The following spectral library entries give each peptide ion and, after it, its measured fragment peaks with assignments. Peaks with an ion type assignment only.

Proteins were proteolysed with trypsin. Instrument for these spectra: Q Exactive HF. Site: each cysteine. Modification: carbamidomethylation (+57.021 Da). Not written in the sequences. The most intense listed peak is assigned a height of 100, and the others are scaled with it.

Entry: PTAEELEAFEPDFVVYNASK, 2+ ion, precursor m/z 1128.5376
BEGIN PEAKS
1415.669  21 [y(12)]
1268.620  21 [y(11)]
1139.569  77 [y(10)]
770.357  29 [b(7)]
681.358  70 [y(6)]
641.324  18 [b(6)]
613.317  26 [a(6)]
583.284  18 [y(5)+i]
582.288  88 [y(5)]
558.289  26 [internal-PDFVV]
528.229  100 [b(5)]
459.223  21 [internal-PDFV]
419.222  26 [y(4)]
399.185  33 [b(4)]
381.177  20 [b(4)-H2O]
360.155  27 [internal-PDF]
330.128  28 [internal-AEE]
305.179  24 [y(3)]
270.144  32 [b(3)]
252.134  84 [b(3)-H2O]
201.087  19 [internal-AE]
199.107  29 [b(2)]
181.097  23 [b(2)-H2O]
171.113  34 [a(2)]
END PEAKS
P(correct): 99%

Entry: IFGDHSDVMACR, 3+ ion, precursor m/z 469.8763
BEGIN PEAKS
838.353  64 [y(7)]
751.321  38 [y(6)]
647.767  28 [y(11)(2+)]
636.293  43 [y(5)]
574.234  14 [y(10)(2+)]
565.228  14 [y(10)-H2O(2+)]
537.223  30 [y(4)]
488.210  34 [y(8)(2+)]
479.205  20 [y(8)-H2O(2+)]
406.188  31 [y(3)]
310.114  16 [internal-GDH]
233.165  32 [a(2)]
225.097  13 [internal-HS]
175.119  48 [y(1)]
120.081  100 [immonium F]
110.071  97 [immonium H]
104.053  57 [immonium M]
END PEAKS
P(correct): 99%